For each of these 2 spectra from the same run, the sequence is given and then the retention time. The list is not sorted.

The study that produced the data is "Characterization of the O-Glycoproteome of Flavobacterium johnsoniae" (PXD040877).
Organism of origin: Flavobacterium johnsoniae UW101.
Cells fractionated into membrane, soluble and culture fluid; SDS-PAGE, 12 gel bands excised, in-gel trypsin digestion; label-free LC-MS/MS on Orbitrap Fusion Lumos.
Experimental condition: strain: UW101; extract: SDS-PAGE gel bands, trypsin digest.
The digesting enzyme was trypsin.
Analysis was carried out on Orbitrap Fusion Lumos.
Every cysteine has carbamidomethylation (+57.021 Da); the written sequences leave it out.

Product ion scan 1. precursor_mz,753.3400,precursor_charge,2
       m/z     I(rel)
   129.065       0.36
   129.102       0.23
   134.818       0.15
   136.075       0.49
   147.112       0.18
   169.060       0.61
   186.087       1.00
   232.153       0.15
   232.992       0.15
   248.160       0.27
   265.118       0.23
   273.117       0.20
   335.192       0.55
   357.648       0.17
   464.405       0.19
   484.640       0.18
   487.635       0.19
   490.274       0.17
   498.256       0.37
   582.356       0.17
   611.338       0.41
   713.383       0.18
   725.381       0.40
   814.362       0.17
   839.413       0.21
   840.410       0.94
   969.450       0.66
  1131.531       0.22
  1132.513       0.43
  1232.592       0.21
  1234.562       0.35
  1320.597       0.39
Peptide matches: {"GQSTYEN[Deamidated]NLYSTK": "highly likely", "GQSTYENN[Deamidated]LYSTK": "less likely"}
Fragment matches, taking the likeliest candidate: 147.112: y1 | 248.160: y2 | 335.192: y3 | 498.256: y4 | 611.338: y5 | 725.381: y6 | 840.410: y7 | 969.450: y8 | 1132.513: y9 | 1320.597: y11 | 186.087: b2 | 273.117: b3 | 129.102: y1-H2O | 169.060: b2-NH3 | 265.118: TY internal | 136.075: imm. Y
tR = 27.3 min

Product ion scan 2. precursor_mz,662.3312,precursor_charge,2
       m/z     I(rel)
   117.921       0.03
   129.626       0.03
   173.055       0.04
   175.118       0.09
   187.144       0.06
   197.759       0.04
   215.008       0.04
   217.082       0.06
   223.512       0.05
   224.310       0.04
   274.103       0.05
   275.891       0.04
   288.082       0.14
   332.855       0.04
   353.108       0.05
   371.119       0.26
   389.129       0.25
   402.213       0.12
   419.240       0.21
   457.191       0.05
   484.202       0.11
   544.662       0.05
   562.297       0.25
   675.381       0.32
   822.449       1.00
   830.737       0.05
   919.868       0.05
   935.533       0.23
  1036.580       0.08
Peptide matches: {"DGDTIFIE[Methyl]PFR": "highly likely"}
Fragment matches: 175.118: y1 | 419.240: y3 | 562.297: y4 | 675.381: y5 | 822.449: y6 | 935.533: y7 | 1036.580: y8 | 173.055: b2 | 288.082: b3 | 389.129: b4 | 402.213: y3-NH3 | 371.119: b4-H2O | 484.202: b5-H2O | 217.082: DT internal | 274.103: GDT internal
tR = 51.7 min